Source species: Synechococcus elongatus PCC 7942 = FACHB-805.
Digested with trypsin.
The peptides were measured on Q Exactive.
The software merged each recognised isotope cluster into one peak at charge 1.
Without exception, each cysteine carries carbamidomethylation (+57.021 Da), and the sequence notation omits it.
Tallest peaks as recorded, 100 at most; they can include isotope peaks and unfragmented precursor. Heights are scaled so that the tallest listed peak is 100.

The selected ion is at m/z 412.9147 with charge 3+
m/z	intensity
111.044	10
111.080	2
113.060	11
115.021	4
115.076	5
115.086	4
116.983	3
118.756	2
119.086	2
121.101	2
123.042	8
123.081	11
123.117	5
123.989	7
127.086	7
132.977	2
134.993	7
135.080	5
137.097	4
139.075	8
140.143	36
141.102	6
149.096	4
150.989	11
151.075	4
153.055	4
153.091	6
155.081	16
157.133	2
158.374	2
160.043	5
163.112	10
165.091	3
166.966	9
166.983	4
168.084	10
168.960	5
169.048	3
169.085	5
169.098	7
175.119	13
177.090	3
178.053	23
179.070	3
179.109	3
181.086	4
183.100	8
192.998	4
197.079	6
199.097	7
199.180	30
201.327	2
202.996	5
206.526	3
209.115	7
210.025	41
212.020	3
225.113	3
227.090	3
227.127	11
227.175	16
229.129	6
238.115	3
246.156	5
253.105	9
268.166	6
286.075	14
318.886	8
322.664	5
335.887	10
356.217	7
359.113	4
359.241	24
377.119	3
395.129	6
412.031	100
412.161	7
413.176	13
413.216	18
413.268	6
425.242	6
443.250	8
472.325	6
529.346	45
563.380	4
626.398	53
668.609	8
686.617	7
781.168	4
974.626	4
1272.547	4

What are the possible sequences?
LIESPAPGIIAR
ID confidence: 99%
Other possibilities: none in contention

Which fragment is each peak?
y1 = 175.119, a2 = 199.180, b2 = 227.175, y2-NH3 = 229.129, y2 = 246.156, internal PGI = 268.166, b3 = 356.217, y3 = 359.241, b4-H2O = 425.242, b4 = 443.250, y4 = 472.325, y5 = 529.346, y6 = 626.398

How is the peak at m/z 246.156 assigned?
The ion y2 accounts for m/z 246.156: the last 2 residues (AR), charge 1+.

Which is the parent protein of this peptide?
ATP synthase subunit alpha (atpA, Q31RF1), residues 129 to 140; number of other genes with the same peptide: 1.